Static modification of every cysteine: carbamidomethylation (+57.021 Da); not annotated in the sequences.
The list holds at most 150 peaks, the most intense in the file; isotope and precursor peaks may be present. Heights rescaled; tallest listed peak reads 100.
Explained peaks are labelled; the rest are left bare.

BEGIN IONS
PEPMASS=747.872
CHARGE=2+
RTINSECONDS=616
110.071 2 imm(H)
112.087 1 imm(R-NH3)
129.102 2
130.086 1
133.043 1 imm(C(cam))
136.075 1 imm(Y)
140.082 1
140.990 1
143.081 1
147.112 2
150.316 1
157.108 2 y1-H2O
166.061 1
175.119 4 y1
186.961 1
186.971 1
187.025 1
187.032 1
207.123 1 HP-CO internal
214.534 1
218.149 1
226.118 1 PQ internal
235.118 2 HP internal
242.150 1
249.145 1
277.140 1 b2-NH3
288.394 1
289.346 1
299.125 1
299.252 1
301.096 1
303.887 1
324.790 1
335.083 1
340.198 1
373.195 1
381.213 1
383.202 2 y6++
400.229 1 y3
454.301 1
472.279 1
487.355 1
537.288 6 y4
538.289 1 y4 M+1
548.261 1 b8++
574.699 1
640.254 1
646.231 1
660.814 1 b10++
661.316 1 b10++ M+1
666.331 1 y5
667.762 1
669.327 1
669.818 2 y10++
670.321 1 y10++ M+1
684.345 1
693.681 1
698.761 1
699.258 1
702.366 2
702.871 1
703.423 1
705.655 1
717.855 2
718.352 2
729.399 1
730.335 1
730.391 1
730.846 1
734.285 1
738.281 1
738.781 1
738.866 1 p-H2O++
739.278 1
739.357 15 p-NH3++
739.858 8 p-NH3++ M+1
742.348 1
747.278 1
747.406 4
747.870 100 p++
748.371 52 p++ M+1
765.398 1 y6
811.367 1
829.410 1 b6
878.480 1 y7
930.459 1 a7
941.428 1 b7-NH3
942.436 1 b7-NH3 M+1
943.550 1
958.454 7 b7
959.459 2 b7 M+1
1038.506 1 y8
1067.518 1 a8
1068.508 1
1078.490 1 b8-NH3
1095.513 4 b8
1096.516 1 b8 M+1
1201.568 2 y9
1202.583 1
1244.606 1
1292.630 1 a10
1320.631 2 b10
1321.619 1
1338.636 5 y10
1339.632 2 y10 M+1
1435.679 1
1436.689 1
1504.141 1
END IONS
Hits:
  RHYCLVEHPQR, 99%
Molecular formula: C64H99N23O17S
Share of listed intensity explained: 86%
Bonds covered: 9 of 10
Protein's organism: Homo sapiens

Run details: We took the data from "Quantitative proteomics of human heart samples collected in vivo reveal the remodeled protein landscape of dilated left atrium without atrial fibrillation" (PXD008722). The sample analysed here came from Homo sapiens. Recorded for this sample: material: right atrium biopsy; clinical group: mitral valve regurgitation; fraction: 8. Enzyme: trypsin. MS2 spectra: HCD, acquired on Q Exactive.